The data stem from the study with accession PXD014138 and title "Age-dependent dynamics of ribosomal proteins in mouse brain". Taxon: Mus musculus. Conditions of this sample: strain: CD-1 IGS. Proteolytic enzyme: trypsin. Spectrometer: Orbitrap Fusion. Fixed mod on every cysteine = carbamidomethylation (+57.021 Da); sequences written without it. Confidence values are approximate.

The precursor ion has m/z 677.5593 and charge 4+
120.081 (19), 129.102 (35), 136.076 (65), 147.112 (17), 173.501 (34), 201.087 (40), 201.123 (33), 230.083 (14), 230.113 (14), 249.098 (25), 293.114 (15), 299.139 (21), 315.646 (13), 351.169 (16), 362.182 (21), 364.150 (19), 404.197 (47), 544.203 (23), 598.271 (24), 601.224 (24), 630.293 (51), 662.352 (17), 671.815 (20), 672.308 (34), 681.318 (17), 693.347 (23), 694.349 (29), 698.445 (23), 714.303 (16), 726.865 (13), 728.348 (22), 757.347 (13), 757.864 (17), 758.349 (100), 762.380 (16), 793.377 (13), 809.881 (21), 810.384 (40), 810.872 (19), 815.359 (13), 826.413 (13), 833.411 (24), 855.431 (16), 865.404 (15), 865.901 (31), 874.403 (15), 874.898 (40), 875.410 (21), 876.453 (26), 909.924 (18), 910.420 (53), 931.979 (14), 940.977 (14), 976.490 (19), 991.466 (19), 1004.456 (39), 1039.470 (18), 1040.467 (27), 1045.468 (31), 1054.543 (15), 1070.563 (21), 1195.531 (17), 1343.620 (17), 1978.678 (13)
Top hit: KM(+15.99)GAPEAGMAEYLFDKHTLGHGDES, probability 99%
Chemical formula: C116H175N31O40S2
Calculated mass: 2706.2054 Da
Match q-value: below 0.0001
Source protein: Ferritin heavy chain (Fth1, P09528)
Protein positions: 158-182
Fragment ions: [(120.08, "Imm-F"), (136.08, "Imm-Y"), (315.65, "b6^2"), (351.17, "b7^2"), (364.15, "AEY internal"), (404.20, "b4"), (544.20, "y5"), (598.27, "y11^2"), (601.22, "y6"), (630.29, "b6"), (671.82, "y12^2"), (694.35, "b8-CH4SO"), (714.30, "y7"), (728.35, "y13^2"), (758.35, "b8"), (809.88, "y14^2"), (810.38, "y14^2 isotope"), (815.36, "y8"), (865.40, "y15-H2O^2"), (865.90, "y15-NH3^2"), (874.40, "y15^2"), (909.92, "y16^2"), (1039.47, "y19^2"), (1195.53, "y11")]